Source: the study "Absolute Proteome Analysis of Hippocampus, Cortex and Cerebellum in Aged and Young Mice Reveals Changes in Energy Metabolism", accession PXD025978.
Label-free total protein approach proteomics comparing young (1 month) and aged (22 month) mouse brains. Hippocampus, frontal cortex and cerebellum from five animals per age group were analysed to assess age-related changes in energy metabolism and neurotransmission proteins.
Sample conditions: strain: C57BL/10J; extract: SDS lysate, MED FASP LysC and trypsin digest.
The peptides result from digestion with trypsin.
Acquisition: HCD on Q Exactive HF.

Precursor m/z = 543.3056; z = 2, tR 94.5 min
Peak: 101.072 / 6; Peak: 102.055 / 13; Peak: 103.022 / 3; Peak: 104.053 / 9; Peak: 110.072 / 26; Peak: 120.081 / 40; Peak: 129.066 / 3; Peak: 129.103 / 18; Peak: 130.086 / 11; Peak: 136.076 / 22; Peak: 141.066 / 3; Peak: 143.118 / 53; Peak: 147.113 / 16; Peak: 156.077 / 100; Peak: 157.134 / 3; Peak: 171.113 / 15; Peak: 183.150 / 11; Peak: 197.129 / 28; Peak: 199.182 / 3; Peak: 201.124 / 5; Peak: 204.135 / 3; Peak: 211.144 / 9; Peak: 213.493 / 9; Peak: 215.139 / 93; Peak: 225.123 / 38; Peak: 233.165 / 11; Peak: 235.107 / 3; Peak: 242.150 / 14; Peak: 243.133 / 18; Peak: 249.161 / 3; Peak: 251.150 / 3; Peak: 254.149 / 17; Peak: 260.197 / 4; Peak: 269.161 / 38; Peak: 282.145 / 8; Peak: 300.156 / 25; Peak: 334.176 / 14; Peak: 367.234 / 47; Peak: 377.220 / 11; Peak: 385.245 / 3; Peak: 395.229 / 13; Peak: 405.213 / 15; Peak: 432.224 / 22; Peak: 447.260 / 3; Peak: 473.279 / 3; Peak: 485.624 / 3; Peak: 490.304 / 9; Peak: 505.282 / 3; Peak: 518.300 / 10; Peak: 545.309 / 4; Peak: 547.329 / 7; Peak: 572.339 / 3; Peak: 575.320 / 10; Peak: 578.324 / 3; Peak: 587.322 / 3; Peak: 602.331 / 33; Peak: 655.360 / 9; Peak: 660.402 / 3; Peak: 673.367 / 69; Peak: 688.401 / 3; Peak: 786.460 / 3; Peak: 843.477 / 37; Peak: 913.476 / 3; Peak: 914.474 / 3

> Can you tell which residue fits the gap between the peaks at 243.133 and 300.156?
For a gap of 57.023, the match is glycine (G), with residue mass 57.021.

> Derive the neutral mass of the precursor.
1084.597 Da; that is (m/z − 1.00728) times 2.

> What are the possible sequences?
ELGIAGLYLH (prob. 0.99)

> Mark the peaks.
156.077	y1
269.161	y2
432.224	y3
545.309	y4
602.331	y5
673.367	y6
786.460	y7
843.477	y8
243.133	b2
300.156	b3
251.150	y2-H2O
225.123	b2-H2O
282.145	b3-H2O
395.229	b4-H2O
102.055	a1
215.139	a2
101.072	int AG-CO
129.066	int AG
143.118	int LG-CO
171.113	int LG
242.150	int GIA
334.176	int GLY
405.213	int AGLY
447.260	int GLYL
110.072	imm(H)
136.076	imm(Y)

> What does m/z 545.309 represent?
The ion y4 gives the peak at m/z 545.309; it corresponds to the last 4 residues (LYLH), charge 1+.

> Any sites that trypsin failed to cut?
None present.

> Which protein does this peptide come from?
Isoform 4 of Microtubule-associated protein 4 (Map4, P27546-4), residues 409 to 418 (shared; other genes: 1).

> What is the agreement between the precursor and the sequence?
Theoretical m/z 543.3031; mass error +4.6 ppm.